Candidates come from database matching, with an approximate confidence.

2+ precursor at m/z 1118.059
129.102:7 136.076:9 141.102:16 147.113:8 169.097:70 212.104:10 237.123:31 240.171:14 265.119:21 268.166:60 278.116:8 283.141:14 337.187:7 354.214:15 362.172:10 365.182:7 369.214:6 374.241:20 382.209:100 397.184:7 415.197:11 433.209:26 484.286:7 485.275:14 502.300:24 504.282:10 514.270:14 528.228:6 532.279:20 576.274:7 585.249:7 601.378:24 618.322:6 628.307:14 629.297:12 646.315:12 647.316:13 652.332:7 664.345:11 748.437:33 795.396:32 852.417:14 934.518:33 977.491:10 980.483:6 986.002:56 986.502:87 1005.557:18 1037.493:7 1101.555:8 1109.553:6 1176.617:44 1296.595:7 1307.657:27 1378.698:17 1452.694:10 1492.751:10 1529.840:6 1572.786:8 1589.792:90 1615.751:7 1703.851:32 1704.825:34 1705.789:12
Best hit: TYPAVNPNAMGNAWFVQNLK
Est. probability: 0.99
Elemental formula: C102H151N27O28S
Calculated mass: 2234.0943 Da
Bond coverage: 15 of 19
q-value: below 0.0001
Organism: Cellulophaga lytica
Measured neutral mass: 2234.103 Da
Residues the ladder does not order: T1-Y2, G11-N12, F15-V16, N18-L19
Peak assignments:
- y1-H2O, 129.102
- immonium Y, 136.076
- PA-CO internal, 141.102
- y1, 147.113
- PA internal, 169.097
- NP internal, 212.104
- a2, 237.123
- b2, 265.119
- PAV internal, 268.166
- PNA internal, 283.141
- b3, 362.172
- y3, 374.241
- PAVN internal, 382.209
- NPNA internal, 397.184
- b4-H2O, 415.197
- b4, 433.209
- y4-H2O, 484.286
- y4-NH3, 485.275
- y4, 502.300
- a5, 504.282
- b5-H2O, 514.270
- b5, 532.279
- PNAMGN internal, 585.249
- a6, 618.322
- b6-H2O, 628.307
- b6-NH3, 629.297
- b6, 646.315
- y6, 748.437
- y14++, 795.396
- y15++, 852.417
- y7, 934.518
- y18-NH3++, 977.491
- y18++, 986.002
- y18++ isotope, 986.502
- y8, 1005.557
- prec-NH3++, 1109.553
- y10, 1176.617
- y11, 1307.657
- y12, 1378.698
- y13, 1492.751
- y14, 1589.792
- y15, 1703.851

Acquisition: Species listed for the study: Cellulophaga lytica and Pseudosulfitobacter pseudonitzschiae. Proteins were proteolysed with trypsin. Fragment spectra were generated by HCD and measured on Orbitrap Exploris 480.